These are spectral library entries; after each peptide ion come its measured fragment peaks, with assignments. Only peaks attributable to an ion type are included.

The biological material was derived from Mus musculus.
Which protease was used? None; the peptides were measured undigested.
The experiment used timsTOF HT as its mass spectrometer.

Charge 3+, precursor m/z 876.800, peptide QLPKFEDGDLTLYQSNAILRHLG
• 242.149  52 b2
• 482.284  51 y4
• 563.283  50 b10-H2O++
• 572.285  45 b10++
• 595.368  83 y5
• 613.812  54 b11-H2O++
• 614.311  63 b11-H2O++ M+1
• 617.289  53 PKFED internal
• 622.811  95 b11++
• 636.346  214 y11++
• 670.347  88 b12-H2O++
• 708.454  192 y6
• 743.415  85 b6
• 779.492  69 y7
• 796.418  537 y21+++
• 858.429  75 b7
• 870.797  376 p-H2O+++
• 871.128  999 p-NH3+++
• 885.985  56 y16++
• 893.540  110 y8
• 980.562  185 y9
• 999.504  46 y18-NH3++
• 1012.465  72 b9-H2O
• 1081.545  123 y19++
• 1082.053  231 y19++ M+1
• 1108.626  131 y10
• 1145.589  56 y20++
• 1152.094  53 b20++
• 1194.123  531 y21++
• 1271.681  101 y11
Match probability: 99%

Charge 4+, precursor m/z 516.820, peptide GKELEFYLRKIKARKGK
• 400.779  96 y7++
• 503.324  217 y12+++
• 512.320  344 p-H2O++++
• 512.567  307 p-NH3++++
• 512.819  400 p-NH3++++ M+1
• 546.341  172 y13+++
• 559.366  178 y5
• 578.348  139 b14+++
• 584.033  782 y14+++
• 621.044  688 b15+++
• 627.049  999 y15+++
• 687.461  139 y6
• 819.007  120 y13++
• 928.639  67 y8
Match probability: 99%

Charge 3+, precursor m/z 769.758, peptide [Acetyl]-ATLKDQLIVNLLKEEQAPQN
• 226.120  179 PQ internal
• 341.152  353 y3-NH3
• 358.173  999 y3
• 429.207  108 y4
• 463.268  119 b8++
• 485.275  60 LKDQ internal
• 512.808  68 b9++
• 571.312  98 b5
• 626.370  138 b11++
• 674.398  53 b12-NH3++
• 682.333  78 b6-NH3
• 699.367  316 b6
• 784.455  82 a7
• 812.451  470 b7
• 875.993  103 b15++
• 925.531  244 b8
• 926.509  246 y16++
• 940.028  151 b16++
• 940.537  196 b16++ M+1
• 966.544  101 b17-H2O++
• 967.043  257 b17-NH3++
• 975.550  359 b17++
• 1024.606  72 b9
• 1056.539  79 y9
• 1088.608  96 y19-H2O++
Match probability: 99%

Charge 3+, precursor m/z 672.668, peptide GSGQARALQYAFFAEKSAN
• 204.103  83 y2
• 383.696  225 y7++
• 435.236  181 b9++
• 457.228  291 y8++
• 507.761  177 b10-H2O++
• 516.769  226 b10++
• 543.782  80 b11-NH3++
• 548.266  259 y5
• 552.288  687 b11++
• 605.646  62 y16+++
• 619.305  934 y6
• 625.815  242 b12++
• 628.312  69 b7
• 666.671  114 p-H2O+++
• 685.841  70 y12-H2O++
• 741.398  91 b8
• 766.372  999 y7
• 799.418  64 y14-H2O++
• 869.466  68 b9
• 913.448  523 y8
• 942.480  104 b18++
• 984.476  147 y9
• 1032.518  96 b10
• 1103.566  81 b11
Match probability: 99%

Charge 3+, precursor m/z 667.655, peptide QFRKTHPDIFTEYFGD
• 320.126  29 y3-H2O
• 338.138  109 y3
• 399.728  38 b6++
• 483.197  39 y4-H2O
• 501.201  28 y4
• 562.303  35 b9++
• 635.839  45 b10++
• 636.338  70 b10++ M+1
• 661.989  28 p-NH3+++
• 677.361  66 b11-H2O++
• 677.840  28 b11-NH3++
• 686.365  51 b11++
• 741.877  228 b12-H2O++
• 750.886  836 b12++
• 798.438  26 b6
• 823.410  261 b13-H2O++
• 832.419  999 b13++
• 905.950  379 b14++
• 925.467  69 b15-H2O++
• 934.456  44 b15++
Match probability: 99%